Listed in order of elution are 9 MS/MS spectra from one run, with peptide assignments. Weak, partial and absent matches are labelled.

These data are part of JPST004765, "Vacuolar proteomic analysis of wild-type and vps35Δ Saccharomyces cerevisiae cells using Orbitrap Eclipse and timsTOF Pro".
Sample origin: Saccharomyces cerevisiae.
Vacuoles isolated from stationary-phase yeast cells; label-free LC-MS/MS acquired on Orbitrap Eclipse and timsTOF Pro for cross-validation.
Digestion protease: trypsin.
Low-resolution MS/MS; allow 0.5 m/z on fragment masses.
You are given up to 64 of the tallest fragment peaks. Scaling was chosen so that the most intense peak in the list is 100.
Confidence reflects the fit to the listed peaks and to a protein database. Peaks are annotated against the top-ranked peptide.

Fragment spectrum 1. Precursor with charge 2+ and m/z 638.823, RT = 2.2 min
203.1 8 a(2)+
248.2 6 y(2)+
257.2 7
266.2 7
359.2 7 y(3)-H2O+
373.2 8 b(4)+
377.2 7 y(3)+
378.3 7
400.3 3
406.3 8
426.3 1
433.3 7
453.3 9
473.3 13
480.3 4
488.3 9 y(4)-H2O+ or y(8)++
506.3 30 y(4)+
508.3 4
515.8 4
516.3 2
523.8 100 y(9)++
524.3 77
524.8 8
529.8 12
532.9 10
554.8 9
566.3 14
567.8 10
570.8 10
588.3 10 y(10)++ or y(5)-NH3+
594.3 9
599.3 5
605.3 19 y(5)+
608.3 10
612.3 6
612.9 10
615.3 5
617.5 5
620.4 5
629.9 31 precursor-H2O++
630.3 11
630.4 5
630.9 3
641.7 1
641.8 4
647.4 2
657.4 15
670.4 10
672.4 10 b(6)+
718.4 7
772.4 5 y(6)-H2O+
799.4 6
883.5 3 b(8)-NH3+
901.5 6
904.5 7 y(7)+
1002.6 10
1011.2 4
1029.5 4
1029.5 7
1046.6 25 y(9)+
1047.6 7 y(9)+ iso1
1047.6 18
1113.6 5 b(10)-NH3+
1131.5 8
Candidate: TEAANK[+57.0215]VEETK - 75%; or something else - 25%

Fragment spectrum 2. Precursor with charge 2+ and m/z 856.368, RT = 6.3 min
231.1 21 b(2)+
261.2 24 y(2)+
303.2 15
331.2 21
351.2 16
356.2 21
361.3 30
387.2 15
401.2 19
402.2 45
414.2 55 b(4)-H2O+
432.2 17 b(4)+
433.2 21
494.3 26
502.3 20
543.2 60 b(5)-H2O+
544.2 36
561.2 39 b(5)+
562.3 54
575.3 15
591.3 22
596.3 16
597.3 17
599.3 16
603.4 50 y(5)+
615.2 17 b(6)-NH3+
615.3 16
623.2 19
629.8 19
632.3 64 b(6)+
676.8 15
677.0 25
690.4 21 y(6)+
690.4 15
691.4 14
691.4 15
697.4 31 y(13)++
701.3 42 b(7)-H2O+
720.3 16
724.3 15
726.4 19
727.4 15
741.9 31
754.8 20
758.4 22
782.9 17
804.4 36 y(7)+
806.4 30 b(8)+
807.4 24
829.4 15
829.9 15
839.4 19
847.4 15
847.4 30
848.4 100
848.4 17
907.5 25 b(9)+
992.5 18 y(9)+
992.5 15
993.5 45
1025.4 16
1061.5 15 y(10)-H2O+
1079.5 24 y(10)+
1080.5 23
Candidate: ETSNEASSTNSENVNK at M+1 - 60%; or ETSNEASSTN[+0.9840]SENVNK - 5%; or something else - 35%

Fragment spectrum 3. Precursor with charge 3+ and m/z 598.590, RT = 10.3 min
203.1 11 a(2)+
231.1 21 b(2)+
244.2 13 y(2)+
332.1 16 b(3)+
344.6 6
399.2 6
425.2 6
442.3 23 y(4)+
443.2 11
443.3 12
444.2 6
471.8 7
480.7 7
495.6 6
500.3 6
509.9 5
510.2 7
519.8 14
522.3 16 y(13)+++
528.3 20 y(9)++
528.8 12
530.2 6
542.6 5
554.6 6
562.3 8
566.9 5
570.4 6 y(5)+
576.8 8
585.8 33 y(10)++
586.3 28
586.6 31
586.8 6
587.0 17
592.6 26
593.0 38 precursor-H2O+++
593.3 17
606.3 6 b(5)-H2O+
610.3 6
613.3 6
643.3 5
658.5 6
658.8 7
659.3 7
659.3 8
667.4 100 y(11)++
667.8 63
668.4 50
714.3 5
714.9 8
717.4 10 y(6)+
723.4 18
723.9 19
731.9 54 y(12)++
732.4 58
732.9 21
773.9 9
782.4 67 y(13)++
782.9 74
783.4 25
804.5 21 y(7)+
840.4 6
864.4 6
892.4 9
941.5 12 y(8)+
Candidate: DDTEYDNHSFQPTPK - 99%
Taxon: Saccharomyces cerevisiae

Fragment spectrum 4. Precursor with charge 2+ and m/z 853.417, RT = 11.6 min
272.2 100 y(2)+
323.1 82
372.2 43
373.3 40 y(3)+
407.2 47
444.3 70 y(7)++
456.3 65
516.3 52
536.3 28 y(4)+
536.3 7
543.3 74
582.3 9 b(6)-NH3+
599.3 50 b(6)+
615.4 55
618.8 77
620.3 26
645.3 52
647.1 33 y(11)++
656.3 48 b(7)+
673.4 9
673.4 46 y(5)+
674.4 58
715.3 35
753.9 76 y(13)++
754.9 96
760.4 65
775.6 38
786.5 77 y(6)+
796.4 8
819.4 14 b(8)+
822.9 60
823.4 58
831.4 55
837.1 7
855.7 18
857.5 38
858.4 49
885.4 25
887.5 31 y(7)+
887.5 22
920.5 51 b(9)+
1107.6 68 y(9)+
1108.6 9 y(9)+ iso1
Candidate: AQVDGQGYTIHYTPR - 50%; or AQVDGQGYTLHYTPR - 50%
The sequence fits with Ile and with Leu.

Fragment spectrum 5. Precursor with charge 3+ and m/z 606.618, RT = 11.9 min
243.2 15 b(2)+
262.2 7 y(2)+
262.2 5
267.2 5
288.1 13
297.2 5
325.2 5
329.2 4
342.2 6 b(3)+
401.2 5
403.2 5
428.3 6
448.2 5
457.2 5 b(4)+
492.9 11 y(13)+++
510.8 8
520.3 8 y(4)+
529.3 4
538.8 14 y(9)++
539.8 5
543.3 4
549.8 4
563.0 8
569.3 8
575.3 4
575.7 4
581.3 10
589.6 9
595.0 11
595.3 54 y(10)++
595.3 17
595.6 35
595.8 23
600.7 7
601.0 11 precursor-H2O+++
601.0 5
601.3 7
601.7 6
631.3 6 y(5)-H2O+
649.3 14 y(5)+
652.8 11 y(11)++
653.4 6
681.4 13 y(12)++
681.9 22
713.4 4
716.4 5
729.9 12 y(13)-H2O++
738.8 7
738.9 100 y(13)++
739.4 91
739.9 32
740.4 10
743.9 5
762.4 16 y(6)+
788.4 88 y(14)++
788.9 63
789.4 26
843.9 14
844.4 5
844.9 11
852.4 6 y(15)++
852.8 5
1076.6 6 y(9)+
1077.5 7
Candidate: NQVN[+0.9840]GDLGEKLEEEDK - 95%
Taxon: Saccharomyces cerevisiae

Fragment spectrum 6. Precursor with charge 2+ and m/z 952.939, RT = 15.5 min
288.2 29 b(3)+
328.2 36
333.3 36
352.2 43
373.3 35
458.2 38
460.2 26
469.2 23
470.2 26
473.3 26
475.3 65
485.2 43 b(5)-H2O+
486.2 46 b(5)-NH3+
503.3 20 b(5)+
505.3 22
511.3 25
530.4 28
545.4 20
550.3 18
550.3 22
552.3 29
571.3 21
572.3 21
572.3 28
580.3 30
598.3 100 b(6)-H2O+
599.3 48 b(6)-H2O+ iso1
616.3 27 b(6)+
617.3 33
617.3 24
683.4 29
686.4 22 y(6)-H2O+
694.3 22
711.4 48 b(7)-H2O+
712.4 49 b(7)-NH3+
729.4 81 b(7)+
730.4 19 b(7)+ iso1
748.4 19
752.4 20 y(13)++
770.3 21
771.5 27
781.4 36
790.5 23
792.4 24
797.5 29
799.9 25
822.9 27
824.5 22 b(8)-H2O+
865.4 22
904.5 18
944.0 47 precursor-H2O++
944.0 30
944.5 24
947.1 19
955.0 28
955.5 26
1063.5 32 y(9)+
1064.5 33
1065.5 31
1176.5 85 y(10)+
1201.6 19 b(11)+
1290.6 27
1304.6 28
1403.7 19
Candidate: SAENTLLLDDEEEEAAR - 90%
Taxon: Saccharomyces cerevisiae

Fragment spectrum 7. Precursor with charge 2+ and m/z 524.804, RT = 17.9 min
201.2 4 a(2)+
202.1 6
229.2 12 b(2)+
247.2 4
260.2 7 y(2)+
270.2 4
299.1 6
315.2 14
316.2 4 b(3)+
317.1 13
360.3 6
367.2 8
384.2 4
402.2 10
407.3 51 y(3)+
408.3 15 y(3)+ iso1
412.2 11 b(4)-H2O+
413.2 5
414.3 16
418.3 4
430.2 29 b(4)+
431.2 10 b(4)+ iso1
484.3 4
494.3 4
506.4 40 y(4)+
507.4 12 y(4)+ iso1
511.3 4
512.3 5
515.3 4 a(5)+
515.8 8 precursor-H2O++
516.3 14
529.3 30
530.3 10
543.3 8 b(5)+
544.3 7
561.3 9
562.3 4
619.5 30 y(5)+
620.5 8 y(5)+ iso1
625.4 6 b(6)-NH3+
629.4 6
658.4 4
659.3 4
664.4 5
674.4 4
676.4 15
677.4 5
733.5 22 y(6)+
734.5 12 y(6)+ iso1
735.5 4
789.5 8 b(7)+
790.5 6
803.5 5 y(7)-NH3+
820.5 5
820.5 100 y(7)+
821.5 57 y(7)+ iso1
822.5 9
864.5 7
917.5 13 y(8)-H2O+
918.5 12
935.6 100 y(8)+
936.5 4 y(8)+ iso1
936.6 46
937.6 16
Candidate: IDSNIVFIK - 99%
Taxon: Saccharomyces cerevisiae

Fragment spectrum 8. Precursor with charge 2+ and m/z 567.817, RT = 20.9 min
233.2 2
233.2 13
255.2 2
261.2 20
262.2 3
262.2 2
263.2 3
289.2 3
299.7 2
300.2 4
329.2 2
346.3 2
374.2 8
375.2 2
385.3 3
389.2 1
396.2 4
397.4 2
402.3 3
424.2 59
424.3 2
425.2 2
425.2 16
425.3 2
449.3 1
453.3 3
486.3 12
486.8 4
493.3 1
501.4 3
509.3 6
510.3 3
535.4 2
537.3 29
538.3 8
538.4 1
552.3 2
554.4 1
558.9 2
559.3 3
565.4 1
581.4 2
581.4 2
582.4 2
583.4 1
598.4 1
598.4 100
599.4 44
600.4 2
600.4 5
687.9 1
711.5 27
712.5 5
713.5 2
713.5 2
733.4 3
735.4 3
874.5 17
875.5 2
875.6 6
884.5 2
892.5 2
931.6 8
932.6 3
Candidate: no confident match

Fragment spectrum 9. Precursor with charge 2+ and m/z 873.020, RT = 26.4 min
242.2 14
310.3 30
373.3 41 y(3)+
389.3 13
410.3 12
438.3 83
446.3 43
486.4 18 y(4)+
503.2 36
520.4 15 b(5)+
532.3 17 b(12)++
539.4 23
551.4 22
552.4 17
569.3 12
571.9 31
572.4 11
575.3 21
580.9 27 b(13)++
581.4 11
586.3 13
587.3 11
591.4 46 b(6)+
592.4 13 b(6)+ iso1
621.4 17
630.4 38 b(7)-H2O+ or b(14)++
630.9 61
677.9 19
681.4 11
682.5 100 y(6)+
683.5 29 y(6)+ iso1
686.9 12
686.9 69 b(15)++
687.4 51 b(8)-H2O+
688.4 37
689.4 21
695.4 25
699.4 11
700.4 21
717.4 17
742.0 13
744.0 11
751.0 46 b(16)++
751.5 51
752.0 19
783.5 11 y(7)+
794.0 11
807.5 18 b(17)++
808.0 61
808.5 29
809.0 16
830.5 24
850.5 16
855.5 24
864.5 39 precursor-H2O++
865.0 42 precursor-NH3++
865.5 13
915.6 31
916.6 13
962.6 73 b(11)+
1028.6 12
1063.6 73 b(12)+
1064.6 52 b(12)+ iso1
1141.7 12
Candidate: HLGIVAGGSGITPVLQIL - 99%
Taxon: Saccharomyces cerevisiae